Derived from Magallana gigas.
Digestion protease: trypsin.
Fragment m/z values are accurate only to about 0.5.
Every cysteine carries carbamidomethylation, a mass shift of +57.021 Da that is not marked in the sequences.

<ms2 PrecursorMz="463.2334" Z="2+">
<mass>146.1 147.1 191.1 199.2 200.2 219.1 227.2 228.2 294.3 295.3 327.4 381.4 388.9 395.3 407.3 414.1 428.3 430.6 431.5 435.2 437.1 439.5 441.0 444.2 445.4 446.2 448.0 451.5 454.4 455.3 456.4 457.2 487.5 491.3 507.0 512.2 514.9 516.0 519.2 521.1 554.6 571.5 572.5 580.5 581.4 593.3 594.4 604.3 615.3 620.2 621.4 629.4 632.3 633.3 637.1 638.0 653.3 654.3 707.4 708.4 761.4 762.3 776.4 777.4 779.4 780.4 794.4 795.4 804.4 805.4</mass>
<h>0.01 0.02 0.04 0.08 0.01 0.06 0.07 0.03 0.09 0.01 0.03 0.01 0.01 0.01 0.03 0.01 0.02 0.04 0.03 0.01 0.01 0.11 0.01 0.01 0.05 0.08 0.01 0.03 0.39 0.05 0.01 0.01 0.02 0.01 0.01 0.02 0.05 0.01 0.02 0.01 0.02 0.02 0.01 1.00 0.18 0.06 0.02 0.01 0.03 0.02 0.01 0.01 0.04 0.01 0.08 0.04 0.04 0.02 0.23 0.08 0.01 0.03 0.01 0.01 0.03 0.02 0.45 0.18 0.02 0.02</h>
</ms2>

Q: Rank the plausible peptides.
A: MSNWLFK 99%

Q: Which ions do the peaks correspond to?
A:
147.1 → y1
191.1 → a2
219.1 → b2
294.3 → y2
407.3 → y3
454.4 → precursor-H2O^2+
519.2 → b4
593.3 → y4
594.4 → y4 13C
615.3 → b5-NH3
632.3 → b5
633.3 → b5 13C
707.4 → y5
708.4 → y5 13C
762.3 → b6-NH3
779.4 → b6
780.4 → b6 13C
794.4 → y6
795.4 → y6 13C

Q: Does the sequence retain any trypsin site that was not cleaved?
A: None were missed.

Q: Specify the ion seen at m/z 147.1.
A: You are looking at y1 at m/z 147.1, which corresponds to the last residue (K), charge 1+.